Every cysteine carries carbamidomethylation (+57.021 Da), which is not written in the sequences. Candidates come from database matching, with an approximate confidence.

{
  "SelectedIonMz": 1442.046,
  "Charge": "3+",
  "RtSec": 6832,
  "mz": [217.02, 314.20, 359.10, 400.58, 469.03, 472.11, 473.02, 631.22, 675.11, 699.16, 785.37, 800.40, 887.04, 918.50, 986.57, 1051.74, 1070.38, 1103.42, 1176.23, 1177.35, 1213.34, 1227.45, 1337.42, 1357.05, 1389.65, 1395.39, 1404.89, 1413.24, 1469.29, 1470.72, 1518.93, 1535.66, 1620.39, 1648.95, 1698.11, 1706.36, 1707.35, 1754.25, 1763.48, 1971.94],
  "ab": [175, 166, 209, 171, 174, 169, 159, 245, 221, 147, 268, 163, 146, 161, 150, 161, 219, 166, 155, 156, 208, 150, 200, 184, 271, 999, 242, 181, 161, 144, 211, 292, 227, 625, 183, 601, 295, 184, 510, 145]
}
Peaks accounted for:
359.10: y3 +PSR
1404.89: b12
1518.93: b14 +GG
Top hit: LLQDLHEAQAERGGSRPSSNLSSLSNASERDQHHLGSPSR
Estimated probability: 25%
Alternative assignments: AAPFNNWLDGAVEDLQDVWLVHSVEETQSLLTAHDQFK as its M+1 isotope (15%); AAPFNNWLDGAVEDLQDVWLVHSVEETQSLLTAHDQ(deam)FK (5%)
Observed mass: 4323.116 Da

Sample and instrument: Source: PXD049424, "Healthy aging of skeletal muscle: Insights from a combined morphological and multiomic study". Taxonomy: Homo sapiens. Conditions of this sample: material: skeletal muscle biopsy; clinical group: healthy (no neuromuscular disorder); extract: whole tissue protein lysate, tryptic digest. The proteins were cleaved with trypsin. Mass spectrometer: Orbitrap Fusion Lumos. Fragmentation method: HCD. The fragment scans are low resolution (about ±0.5 m/z).